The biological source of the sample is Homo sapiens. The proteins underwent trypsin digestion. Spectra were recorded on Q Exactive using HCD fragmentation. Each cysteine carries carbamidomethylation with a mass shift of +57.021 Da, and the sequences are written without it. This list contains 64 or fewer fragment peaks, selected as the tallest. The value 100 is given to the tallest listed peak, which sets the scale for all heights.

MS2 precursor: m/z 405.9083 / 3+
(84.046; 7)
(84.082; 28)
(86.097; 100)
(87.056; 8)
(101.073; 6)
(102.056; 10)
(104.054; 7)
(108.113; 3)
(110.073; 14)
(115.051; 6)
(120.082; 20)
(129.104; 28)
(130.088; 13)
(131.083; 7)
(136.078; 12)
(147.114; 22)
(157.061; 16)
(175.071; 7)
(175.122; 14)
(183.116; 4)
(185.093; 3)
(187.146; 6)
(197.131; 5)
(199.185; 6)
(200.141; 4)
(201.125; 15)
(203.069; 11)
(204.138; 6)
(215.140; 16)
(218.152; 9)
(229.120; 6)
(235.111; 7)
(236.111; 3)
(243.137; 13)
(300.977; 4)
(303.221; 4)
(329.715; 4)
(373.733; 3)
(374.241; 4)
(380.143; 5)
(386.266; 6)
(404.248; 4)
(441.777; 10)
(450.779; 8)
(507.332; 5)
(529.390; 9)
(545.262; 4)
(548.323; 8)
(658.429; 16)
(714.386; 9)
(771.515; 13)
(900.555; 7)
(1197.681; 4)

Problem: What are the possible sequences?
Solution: SDLEIELLKR, probability 0.99

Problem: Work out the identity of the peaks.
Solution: [(84.046, "E-18 immonium"), (84.082, "K-17 immonium"), (86.097, "L/I immonium"), (102.056, "E immonium"), (175.071, "a2"), (175.122, "y1"), (200.141, "y3-17^2"), (203.069, "b2"), (303.221, "y2"), (329.715, "y5^2"), (386.266, "y6^2"), (441.777, "y7-18^2"), (450.779, "y7^2"), (507.332, "y8^2"), (529.390, "y4"), (658.429, "y5"), (771.515, "y6"), (900.555, "y7")]

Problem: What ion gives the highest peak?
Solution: The ion L/I immonium gives the peak at m/z 86.097; it corresponds to the immonium ion of leucine or isoleucine.

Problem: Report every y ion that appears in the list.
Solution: y1, y2, y4, y5, y6, y7 and y8.

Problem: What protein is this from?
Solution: Protein FAM107B (FAM107B, Q9H098), residues 78 to 87.